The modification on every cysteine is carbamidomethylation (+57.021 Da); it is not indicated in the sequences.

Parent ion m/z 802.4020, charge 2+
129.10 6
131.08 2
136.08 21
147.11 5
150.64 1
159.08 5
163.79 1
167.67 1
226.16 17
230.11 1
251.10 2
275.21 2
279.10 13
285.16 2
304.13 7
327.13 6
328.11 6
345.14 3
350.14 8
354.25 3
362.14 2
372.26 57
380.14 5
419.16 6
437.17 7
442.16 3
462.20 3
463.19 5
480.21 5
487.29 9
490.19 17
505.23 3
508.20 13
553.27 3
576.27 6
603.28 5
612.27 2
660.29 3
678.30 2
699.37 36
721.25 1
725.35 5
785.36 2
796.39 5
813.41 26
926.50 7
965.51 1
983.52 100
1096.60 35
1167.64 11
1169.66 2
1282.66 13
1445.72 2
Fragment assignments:
- y1-H2O, 129.10
- a2, 131.08
- Imm-Y, 136.08
- y1, 147.11
- b2, 159.08
- PK internal, 226.16
- YD-CO internal, 251.10
- y2, 275.21
- YD internal, 279.10
- GLN internal, 285.16
- b3-H2O, 304.13
- NPD internal, 327.13
- PDD internal, 328.11
- YDA internal, 350.14
- y3-H2O, 354.25
- TYD-H2O internal, 362.14
- y3, 372.26
- TYD internal, 380.14
- b4-H2O, 419.16
- b4, 437.17
- NPDD internal, 442.16
- a5, 480.21
- y4, 487.29
- b5-H2O, 490.19
- b5, 508.20
- b6-H2O, 603.28
- b7-H2O, 660.29
- b7, 678.30
- y6, 699.37
- y7-NH3, 796.39
- y7, 813.41
- y8, 926.50
- y9-H2O, 965.51
- y9, 983.52
- y10, 1096.60
- y11, 1167.64
- y12, 1282.66
- y13, 1445.72
Proposed sequence: GTYDAIGLNPDDPKK
Probability correct: 0.99
Mods: none; Bond coverage: 12 of 14; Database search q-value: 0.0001; Taxon: Trichoplusia ni

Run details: Species in the dataset: Spodoptera frugiperda and Trichoplusia ni. Experimental condition: strain: High Five; material: cells; extract: tryptic peptides, high pH reversed-phase prefractionated; method: MaxQuant Andromeda peak list, HCD FTMS. Enzymatic digestion was performed using trypsin. Fragment m/z values are singly charged equivalents where a charge could be assigned, and as recorded otherwise.